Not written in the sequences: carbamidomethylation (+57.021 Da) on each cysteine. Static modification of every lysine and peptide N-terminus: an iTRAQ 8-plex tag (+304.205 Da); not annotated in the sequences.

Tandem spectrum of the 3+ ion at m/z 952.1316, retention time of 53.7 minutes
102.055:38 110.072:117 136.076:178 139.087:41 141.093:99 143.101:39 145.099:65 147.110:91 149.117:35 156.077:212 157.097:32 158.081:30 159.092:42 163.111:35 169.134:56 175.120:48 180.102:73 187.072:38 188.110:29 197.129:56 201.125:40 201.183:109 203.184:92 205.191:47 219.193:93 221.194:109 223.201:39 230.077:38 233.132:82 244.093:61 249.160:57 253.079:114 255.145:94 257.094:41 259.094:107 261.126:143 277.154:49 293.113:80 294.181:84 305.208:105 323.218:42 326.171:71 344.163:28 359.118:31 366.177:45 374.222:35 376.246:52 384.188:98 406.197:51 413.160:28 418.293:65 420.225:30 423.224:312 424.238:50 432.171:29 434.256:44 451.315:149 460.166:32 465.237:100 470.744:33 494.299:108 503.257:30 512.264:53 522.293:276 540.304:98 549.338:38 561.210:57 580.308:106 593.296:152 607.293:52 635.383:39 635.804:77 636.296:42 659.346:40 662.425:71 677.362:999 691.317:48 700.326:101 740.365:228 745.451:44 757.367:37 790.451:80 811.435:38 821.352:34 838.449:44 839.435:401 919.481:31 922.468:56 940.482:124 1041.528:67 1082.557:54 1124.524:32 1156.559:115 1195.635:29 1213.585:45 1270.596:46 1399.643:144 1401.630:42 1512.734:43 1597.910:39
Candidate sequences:
1. CGAFVTTDGGELM[Oxidation]LYELPPVEVH, firm
Mods: oxidation on M13 | Calculated monoisotopic mass: 2853.3872 Da | Backbone bonds with an ion: 20 of 22 | Neutral mass: 2853.373 Da | Order not fixed by the main ion series: G2-A3, P19-V20
What each peak is: immonium E 102.06, immonium H 110.07, immonium Y 136.08, y1+ 156.08, internal-PV-CO 169.13, internal-GE 187.07, internal-PV 197.13, internal-VT 201.13, internal-DGG 230.08, internal-LM[Oxidation]-CO 233.13, internal-GGE 244.09, internal-LY-CO 249.16, y2+ 255.15, internal-LM[Oxidation] 261.13, internal-LY 277.15, internal-YE 293.11, internal-PPV 294.18, internal-PVE 326.17, internal-DGGE 359.12, y3-H2O+ 366.18, y3+ 384.19, internal-LYE 406.20, internal-PPVE 423.22, b1+ 465.24, internal-PPVEV 522.29, y5+ 580.31, b3+ 593.30, y6-H2O+ 659.35, y6+ 677.36, b4+ 740.37, y7+ 790.45, b5+ 839.44, y8+ 919.48, b6-H2O+ 922.47, b6+ 940.48, b7+ 1041.53, y9+ 1082.56, b8+ 1156.56, y10+ 1195.64, b9+ 1213.59, b10+ 1270.60, b11+ 1399.64, b12+ 1512.73

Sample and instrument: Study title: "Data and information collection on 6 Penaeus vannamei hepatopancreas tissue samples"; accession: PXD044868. Source species: Penaeus vannamei. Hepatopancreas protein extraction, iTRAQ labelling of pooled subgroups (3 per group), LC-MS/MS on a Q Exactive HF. Enzyme used for proteolysis: trypsin. Instrument = Q Exactive HF.